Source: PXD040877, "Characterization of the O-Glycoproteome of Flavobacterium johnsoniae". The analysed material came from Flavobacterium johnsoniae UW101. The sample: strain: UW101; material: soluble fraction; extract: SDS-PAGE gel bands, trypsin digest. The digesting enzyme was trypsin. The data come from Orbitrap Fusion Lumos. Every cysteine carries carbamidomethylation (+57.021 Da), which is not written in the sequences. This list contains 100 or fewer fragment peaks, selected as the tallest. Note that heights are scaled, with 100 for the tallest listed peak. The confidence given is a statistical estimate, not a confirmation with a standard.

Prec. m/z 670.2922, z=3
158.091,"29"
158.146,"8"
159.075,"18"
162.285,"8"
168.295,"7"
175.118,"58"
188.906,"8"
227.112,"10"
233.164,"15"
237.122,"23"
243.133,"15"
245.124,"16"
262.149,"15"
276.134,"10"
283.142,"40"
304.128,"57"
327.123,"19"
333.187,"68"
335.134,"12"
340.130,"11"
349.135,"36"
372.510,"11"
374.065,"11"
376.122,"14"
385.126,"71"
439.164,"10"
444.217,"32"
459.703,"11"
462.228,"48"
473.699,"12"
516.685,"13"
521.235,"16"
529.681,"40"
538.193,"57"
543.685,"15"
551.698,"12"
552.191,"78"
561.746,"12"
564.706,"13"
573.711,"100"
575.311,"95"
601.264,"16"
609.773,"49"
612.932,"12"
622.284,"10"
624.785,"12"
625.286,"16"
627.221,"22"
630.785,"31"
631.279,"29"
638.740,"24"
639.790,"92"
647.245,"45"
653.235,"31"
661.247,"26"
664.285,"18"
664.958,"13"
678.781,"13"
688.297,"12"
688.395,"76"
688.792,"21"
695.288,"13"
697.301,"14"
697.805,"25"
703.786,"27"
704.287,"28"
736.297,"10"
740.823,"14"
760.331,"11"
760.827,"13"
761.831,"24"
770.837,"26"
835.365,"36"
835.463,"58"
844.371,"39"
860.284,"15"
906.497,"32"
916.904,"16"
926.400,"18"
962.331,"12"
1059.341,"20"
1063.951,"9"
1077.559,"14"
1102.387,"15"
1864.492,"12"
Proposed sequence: GTYFFDYGNAFLLEASR with a calcium ion in place of two protons (+37.947 Da); the site is not settled 0.90
Neutral mass: 2007.855 Da
Peak identities: 158.09: y1-NH3, 159.08: b2, 175.12: y1, 245.12: y2-NH3, 262.15: y2, 304.13: b3-H2O, 333.19: y3, 335.13: internal YGN, 374.07: internal D[+37.9469]YG, 444.22: y4-H2O, 462.23: y4, 575.31: y5, 664.29: prec-H2O+++, 688.30: y12-H2O++, 688.40: y6, 688.79: y12-NH3++, 697.30: y12++, 761.83: y13-H2O++, 770.84: y13++, 835.37: y14-H2O++, 835.46: y7, 844.37: y14++, 906.50: y8, 916.90: y15-H2O++, 1077.56: y10